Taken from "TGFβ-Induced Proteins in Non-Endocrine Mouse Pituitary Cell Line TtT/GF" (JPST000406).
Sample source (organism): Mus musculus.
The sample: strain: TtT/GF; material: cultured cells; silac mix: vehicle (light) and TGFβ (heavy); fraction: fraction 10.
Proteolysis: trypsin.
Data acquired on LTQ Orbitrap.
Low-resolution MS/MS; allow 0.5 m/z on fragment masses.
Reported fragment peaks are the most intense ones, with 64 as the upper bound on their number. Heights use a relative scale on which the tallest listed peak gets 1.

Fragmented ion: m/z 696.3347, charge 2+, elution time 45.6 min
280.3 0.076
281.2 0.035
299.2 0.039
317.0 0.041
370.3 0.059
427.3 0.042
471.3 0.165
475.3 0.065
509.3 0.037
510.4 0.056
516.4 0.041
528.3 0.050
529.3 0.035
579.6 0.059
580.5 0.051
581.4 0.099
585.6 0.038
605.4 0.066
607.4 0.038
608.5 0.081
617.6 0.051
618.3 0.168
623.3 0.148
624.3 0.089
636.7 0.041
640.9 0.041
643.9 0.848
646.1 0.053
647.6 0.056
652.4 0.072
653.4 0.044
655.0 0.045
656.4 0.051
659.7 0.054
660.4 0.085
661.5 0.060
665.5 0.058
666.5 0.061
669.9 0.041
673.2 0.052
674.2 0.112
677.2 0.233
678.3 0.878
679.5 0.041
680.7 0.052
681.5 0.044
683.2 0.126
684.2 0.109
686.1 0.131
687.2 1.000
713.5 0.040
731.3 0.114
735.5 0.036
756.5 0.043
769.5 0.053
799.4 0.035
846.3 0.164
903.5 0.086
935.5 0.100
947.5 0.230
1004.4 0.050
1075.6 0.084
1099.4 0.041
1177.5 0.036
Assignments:
| m/z | ion |
|---|---|
| 370.3 | y(3) +C(cam)GK(+6) |
| 471.3 | y(4) +T |
| 618.3 | y(5) +F |
| 731.3 | y(6) +L |
| 846.3 | y(7) +D |
| 947.5 | y(8) +T |
| 1075.6 | y(9) +Q |
| 317.0 | b(4) |
| 608.5 | y(11)-H2O^2 |
| 299.2 | b(4)-H2O |
| 427.3 | b(5)-H2O |
| 528.3 | b(6)-H2O |
| 903.5 | b(9)-H2O |
| 1004.4 | b(10)-H2O |
| 687.2 | precursor-H2O^2 |
Suggested sequence: TGGTQTDLFTC(cam)GK(+6) 0.99
Explained intensity: 33%
Bonds covered: 7 of 12
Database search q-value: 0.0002
Protein: Transcription elongation factor A protein 1 (Tcea1, P10711)
Position in protein: 253-265
Measured neutral mass: 1390.655 Da
Order not shown by the fragments: T1-T4, C11-K13